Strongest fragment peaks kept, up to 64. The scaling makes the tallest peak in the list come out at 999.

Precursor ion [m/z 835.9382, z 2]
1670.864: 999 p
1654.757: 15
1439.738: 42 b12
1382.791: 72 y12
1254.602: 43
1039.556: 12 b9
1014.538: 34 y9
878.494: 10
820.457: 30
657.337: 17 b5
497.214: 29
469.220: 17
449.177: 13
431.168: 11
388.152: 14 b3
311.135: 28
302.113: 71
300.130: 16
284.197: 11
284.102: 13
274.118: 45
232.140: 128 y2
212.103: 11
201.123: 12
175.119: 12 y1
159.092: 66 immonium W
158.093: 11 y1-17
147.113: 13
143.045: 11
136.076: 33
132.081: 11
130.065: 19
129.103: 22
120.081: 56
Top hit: [Acetyl]-MDVLRPSVVWVDGR, probability 0.90
Chemical formula: C74H119N21O21S; Calculated monoisotopic mass: 1669.8610 Da; Error: +0.5 ppm; Intensity explained: 72%; Cleavages seen: 6 of 13; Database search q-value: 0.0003; From protein: K Homology domain-containing protein (NEMVEDRAFT_v1g142990, A7T2D7); Observed mass: 1669.862 Da

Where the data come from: Organism: Nematostella vectensis. Digestion was done with trypsin. Acquisition instrument: Q Exactive. Charge deconvolution was applied to those fragments whose charge was readable.